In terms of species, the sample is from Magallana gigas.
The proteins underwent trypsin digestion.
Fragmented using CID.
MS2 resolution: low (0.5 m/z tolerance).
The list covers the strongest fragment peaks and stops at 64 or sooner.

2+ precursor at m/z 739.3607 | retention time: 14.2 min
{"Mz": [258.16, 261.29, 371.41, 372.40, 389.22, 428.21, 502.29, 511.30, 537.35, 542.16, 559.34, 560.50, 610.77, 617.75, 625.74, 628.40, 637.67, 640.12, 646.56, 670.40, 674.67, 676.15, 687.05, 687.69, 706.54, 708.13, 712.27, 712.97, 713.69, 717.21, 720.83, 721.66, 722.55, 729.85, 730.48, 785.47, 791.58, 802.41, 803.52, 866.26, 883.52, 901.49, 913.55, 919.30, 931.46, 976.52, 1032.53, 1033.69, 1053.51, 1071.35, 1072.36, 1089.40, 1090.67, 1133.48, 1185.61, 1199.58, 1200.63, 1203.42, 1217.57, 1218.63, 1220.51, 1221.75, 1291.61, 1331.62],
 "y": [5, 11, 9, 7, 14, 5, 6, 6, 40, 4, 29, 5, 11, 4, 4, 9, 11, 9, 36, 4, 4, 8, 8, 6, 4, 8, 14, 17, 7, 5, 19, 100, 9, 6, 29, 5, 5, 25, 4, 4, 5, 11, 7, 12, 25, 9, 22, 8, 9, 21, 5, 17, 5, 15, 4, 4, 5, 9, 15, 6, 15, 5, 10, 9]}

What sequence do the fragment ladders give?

Given a precursor m/z of 739.3607 and a charge of 2+, the neutral mass equals 1476.707 Da.

Reading the y ions from the C-terminus, with water plus a proton (19.018) as the start:
y2 261.29: +242.27 = a gap that may be E + L/I, or K/Q + N (this step gives no order)
y3 389.22: +127.93 = K/Q
y4 502.29: +113.07 = L/I
y5 559.34: +57.05 = G
y7 802.41: +243.07 = a gap that may be D + K/Q, or E + N, or G + W, or R + S (this step gives no order)
y8 931.46: +129.05 = E
y9 1032.53: +101.07 = T
y10 1133.48: +100.95 = T
y11 1220.51: +87.03 = S
y12 1291.61: +71.10 = A
Last y -> MH+ (whole peptide): 186.10 = a gap that may be W, or A + D, or E + G, or S + V (this step gives no order)

b series, N-terminal end first, starting from the mass of a proton (1.007):
b? 258.16: +257.15 = a gap that may be A + W, or E + K/Q, or R + T (this step gives no order)
b? 919.30: +661.14 = a gap (residues unknown)
b? 976.52: +57.22 = G
b? 1089.40: +112.88 = L/I
b? 1217.57: +128.17 = K/Q
b? 1331.62: +114.05 = N
The gap from the last b ion to the whole peptide (MH+, less water) is 128.08, which corresponds to K/Q

These singly charged ions give only part of the sequence: <186.10>ASTTE<243.07>GL(K/Q)N(K/Q). Mass does not tell L from I, so L stands for either.

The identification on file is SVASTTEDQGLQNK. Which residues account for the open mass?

SV accounts for the 186.10 gap (calc. 186.100).
DQ accounts for the 243.07 gap (calc. 243.086).
Total: 1476.706 Da calculated, 1476.707 Da from the precursor.

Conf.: 0.99
Annotated peaks:
258.16,b3
261.29,y2
389.22,y3
428.21,b5-18
502.29,y4
559.34,y5
560.50,y5+i
610.77,y11(2+)
646.56,y12(2+)
670.40,y6-17
730.48,parent-18(2+)
785.47,y7-17
802.41,y7
803.52,y7+i
901.49,b9-18
913.55,y8-18
919.30,b9
931.46,y8
976.52,b10
1032.53,y9
1033.69,y9+i
1089.40,b11
1133.48,y10
1199.58,b12-18
1200.63,b12-17
1217.57,b12
1218.63,b12+i
1220.51,y11
1291.61,y12
1331.62,b13